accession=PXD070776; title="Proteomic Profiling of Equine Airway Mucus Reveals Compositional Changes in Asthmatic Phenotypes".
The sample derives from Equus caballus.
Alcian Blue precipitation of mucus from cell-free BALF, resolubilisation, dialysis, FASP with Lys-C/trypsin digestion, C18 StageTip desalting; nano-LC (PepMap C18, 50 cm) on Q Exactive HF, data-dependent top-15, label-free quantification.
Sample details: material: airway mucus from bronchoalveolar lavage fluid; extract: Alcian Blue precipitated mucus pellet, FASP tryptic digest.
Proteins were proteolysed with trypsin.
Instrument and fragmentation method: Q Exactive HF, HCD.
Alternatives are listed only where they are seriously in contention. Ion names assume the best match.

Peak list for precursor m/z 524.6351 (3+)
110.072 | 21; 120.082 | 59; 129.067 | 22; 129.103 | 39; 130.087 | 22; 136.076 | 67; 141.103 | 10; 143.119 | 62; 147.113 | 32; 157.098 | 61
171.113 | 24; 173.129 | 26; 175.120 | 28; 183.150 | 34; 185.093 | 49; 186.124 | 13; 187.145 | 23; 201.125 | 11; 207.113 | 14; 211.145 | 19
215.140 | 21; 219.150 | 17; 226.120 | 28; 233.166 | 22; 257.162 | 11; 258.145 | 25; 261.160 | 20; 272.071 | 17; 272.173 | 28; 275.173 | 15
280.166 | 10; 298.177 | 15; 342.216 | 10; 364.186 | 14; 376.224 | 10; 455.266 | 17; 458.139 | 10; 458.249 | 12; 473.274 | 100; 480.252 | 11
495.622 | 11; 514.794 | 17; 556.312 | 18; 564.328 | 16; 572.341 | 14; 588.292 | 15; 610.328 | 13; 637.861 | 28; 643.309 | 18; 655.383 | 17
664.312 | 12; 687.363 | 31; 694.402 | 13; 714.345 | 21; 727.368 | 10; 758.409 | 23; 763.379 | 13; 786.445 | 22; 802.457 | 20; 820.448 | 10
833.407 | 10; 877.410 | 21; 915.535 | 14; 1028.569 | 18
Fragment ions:
| m/z | ion |
|---|---|
| 147.11 | y1 +K |
| 275.17 | y2 +Q |
| 376.22 | y3 +T |
| 473.27 | y4 +P |
| 588.29 | y5 +D |
| 687.36 | y6 +V |
| 1028.57 | y9 +GK(cam)V |
| 514.79 | y9++ |
| 564.33 | y10++ +V |
| 637.86 | y11++ +F |
| 694.40 | y12++ +L |
| 495.62 | y13+++ +P |
| 185.09 | b2 +SP |
| 298.18 | b3 +L |
| 786.45 | b7 |
| 129.10 | y1-H2O |
| 130.09 | y1-NH3 |
| 257.16 | y2-H2O |
| 258.15 | y2-NH3 |
| 455.27 | y4-H2O |
| 280.17 | b3-H2O |
| 157.10 | a2 |
| 342.22 | VGK(cam) internal |
| 120.08 | F immonium |
Ranking:
#1 SPLFVGK(cam)VVDPTQK (75%)
Neutral mass: 1570.883 Da